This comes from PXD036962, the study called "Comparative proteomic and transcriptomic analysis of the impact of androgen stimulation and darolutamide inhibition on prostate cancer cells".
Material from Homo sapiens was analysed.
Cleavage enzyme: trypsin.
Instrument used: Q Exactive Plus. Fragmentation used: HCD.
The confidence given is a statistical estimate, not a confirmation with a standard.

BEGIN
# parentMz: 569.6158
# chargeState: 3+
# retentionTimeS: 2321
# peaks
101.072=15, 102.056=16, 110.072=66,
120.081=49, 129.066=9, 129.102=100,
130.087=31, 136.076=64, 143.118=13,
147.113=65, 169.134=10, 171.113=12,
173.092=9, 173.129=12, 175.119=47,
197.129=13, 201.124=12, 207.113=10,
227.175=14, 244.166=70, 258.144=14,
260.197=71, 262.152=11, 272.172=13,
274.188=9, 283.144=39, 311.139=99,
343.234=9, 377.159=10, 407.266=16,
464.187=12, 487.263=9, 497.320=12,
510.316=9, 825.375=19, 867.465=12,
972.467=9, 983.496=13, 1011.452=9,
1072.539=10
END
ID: (pyro)-QQHSFIGSTNNHVVR
Match confidence: good
Modified residues: cyclisation to pyroglutamate on the N-terminus; Calculated monoisotopic mass: 1705.8285 Da; Precursor mass error: -1.7 ppm; Matched intensity: 24%; Cleavages seen: 6 of 14; Protein: Plakophilin-4 (PKP4, Q99569); Taxon: Homo sapiens; Neutral mass: 1705.826 Da; Order not shown by the fragments: Q1-H3, F5-I6, G7-N11, H12-V13
Annotation: 101.072: immonium Q, 110.072: immonium H, 120.081: immonium F, 175.119: y1, 258.144: int. IGS, 274.188: y2, 377.159: b3, 464.187: b4, 510.316: y4, 983.496: y9